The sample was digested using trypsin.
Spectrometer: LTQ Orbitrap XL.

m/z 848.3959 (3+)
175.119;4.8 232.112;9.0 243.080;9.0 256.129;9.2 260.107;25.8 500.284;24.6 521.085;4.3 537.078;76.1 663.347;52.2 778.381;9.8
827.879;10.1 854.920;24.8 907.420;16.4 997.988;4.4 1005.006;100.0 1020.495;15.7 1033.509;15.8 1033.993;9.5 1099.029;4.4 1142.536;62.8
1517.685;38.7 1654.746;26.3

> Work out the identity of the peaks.
1142.536 (y20(2+)), 663.347 (y5), 1517.685 (y13), 1654.746 (y14), 260.107 (b2), 500.284 (y4), 907.420 (y7), 1033.509 (y18(2+)), 1020.495 (y8), 827.879 (y14(2+)), 778.381 (y6), 232.112 (a2), 175.119 (y1), 997.988 (y17(2+)), 1099.029 (y19(2+))

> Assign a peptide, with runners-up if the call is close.
VC[+57.0215]SMAIQVHGGYGYLEDYPVER
Confidence in the match: 0.99

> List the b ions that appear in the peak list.
b2.

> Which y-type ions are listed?
y1, y4, y5, y6, y7, y8, y13, y14, y17, y18, y19 and y20.

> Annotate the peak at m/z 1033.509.
m/z 1033.509, ion y18(2+), the last 18 residues (AIQVHGGYGYLEDYPVER), charge 2+.

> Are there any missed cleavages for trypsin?
The peptide contains none.